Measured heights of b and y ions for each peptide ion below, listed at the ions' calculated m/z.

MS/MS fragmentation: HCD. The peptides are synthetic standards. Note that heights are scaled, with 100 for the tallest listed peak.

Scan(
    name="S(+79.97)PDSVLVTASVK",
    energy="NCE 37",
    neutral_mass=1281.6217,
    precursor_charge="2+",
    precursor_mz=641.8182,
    ms2=[(1018.5779, 17, "y10"), (903.5510, 65, "y9"), (816.5189, 28, "y8"), (717.4505, 100, "y7"), (604.3665, 53, "y6"), (558.3190, 4, "y11++"), (505.2980, 70, "y5"), (467.1174, 6, "b4"), (404.2504, 29, "y4"), (380.0854, 9, "b3"), (333.2133, 36, "y3"), (265.0584, 20, "b2"), (246.1812, 19, "y2"), (147.1128, 46, "y1")]
)

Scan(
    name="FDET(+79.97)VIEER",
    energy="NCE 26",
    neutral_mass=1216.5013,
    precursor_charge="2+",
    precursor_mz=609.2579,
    ms2=[(1070.4402, 16, "y8"), (955.4132, 13, "y7"), (826.3706, 8, "y6"), (785.3117, 1, "b6"), (672.2277, 4, "b5"), (645.3566, 27, "y5"), (573.1592, 2, "b4"), (546.2882, 100, "y4"), (535.7237, 5, "y8++"), (478.2102, 5, "y7++"), (433.2041, 47, "y3"), (392.1452, 14, "b3"), (304.1616, 21, "y2"), (263.1026, 43, "b2"), (175.1190, 8, "y1")]
)

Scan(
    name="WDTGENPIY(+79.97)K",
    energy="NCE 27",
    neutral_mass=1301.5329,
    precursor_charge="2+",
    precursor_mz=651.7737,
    ms2=[(1156.4347, 3, "b9"), (1116.4609, 50, "y9"), (1001.4340, 100, "y8"), (913.4050, 3, "b8"), (900.3863, 57, "y7"), (843.3648, 11, "y6"), (800.3210, 1, "b7"), (714.3222, 50, "y5"), (703.2682, 7, "b6"), (600.2793, 76, "y4"), (589.2253, 8, "b5"), (503.2265, 5, "y3"), (501.2206, 14, "y8++"), (460.1827, 1, "b4"), (422.1860, 1, "y6++"), (403.1612, 14, "b3"), (390.1425, 34, "y2"), (302.1135, 46, "b2"), (147.1128, 11, "y1")]
)